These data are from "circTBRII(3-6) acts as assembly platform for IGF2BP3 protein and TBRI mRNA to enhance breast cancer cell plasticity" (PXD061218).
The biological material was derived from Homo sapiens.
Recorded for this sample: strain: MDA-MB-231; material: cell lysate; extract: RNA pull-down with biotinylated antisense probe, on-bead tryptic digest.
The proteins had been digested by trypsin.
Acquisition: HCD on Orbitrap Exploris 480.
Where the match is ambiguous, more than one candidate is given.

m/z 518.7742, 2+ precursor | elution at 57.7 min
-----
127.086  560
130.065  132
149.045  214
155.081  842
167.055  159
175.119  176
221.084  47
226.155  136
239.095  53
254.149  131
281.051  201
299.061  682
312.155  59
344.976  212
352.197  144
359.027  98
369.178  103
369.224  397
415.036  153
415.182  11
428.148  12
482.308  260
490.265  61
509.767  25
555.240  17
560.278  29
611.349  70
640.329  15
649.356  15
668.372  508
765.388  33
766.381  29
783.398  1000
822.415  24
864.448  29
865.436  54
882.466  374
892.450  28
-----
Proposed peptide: GPVDGELPPR
Est. probability: 99%
Elemental formula: C45H73N13O15; Bond coverage: 8 of 9; Protein match: NFX1-type zinc finger-containing protein 1 (ZNFX1, Q9P2E3); Residues: 21-30; Order not fixed by the main ion series: none
Assignments:
y1 175.119
y3 369.224
y4 482.308
y5 611.349
y6 668.372
y7 783.398
y8 882.466
y9^2 490.265
b2 155.081
b3 254.149
b4 369.178
b6 555.240
y3-NH3 352.197
y8-H2O 864.448
y8-NH3 865.436
a2 127.086
a3 226.155
prec-H2O^2 509.767
internal PVD 312.155
internal DGEL 415.182